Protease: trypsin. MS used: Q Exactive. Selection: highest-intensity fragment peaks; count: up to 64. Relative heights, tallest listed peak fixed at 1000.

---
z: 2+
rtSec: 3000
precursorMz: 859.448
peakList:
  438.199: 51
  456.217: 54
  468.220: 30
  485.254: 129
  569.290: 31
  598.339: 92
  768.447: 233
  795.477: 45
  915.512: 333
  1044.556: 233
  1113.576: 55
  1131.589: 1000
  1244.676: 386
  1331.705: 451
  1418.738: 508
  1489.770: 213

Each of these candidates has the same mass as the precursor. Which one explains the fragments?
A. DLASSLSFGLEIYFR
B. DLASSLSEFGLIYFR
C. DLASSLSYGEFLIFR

DLASSLSEFGLIYFR (B). A count of matched b and y ions gives 8 for A, 10 for B and 6 for C.

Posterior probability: 0.99
Peak assignments: 485.25 (y3); 598.34 (y4); 768.45 (y6); 915.51 (y7); 1044.56 (y8); 1131.59 (y9); 1244.68 (y10); 1331.71 (y11); 1418.74 (y12); 1489.77 (y13); 468.22 (y3-NH3); 1113.58 (y9-H2O); 456.22 (b5-H2O); 569.29 (b6-H2O)